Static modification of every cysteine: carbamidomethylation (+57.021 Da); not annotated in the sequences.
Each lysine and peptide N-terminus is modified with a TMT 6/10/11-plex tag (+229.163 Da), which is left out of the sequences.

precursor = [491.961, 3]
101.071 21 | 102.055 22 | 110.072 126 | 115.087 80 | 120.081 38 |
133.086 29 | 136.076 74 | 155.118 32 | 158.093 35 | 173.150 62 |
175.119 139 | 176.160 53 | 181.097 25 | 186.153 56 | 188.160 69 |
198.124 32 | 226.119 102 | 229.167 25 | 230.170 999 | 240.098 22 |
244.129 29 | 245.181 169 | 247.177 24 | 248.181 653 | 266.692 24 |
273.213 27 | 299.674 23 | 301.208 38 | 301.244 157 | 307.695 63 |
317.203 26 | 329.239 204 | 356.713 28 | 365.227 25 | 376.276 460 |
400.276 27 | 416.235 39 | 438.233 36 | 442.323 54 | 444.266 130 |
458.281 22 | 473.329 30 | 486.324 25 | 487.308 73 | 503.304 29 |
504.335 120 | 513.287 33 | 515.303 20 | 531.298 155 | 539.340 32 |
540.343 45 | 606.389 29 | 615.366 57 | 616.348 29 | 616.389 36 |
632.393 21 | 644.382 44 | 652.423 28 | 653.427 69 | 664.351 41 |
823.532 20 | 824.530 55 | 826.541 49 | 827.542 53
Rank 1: VDSITPQQK (confident, 99%)
Modified residues: only the fixed ones | Calculated monoisotopic mass: 1472.8604 Da | Source protein: Vacuolar import/degradation Vid27 C-terminal domain-containing protein (EMIHUDRAFT_434759, R1EZN3) | Position in protein: 25-33 | Organism: Emiliania huxleyi | Neutral mass: 1472.861 Da | Stretches of unproven order: none
Peak assignments:
imm(Q) 101.071
cleaved tag 230.170
a1 301.244
b1 329.239
y4-NH3++ 356.713
y4++ 365.227
y1 376.276
b2 444.266
y2-H2O 486.324
y2-NH3 487.308
a3 503.304
y2 504.335
b3-H2O 513.287
b3 531.298
y3-NH3 615.366
a4 616.389
y3 632.393
b4 644.382

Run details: Sample source (organism): Emiliania huxleyi. Quantitative TMT proteomics of whole-cell Emiliania huxleyi proteome over a 24 hour light/dark cycle, and comparing calcifying C-cells with non-calcifying N-cells. The design samples time points across the diel cycle. The protease used was trypsin. Instrument = Q Exactive HF; fragmentation = HCD.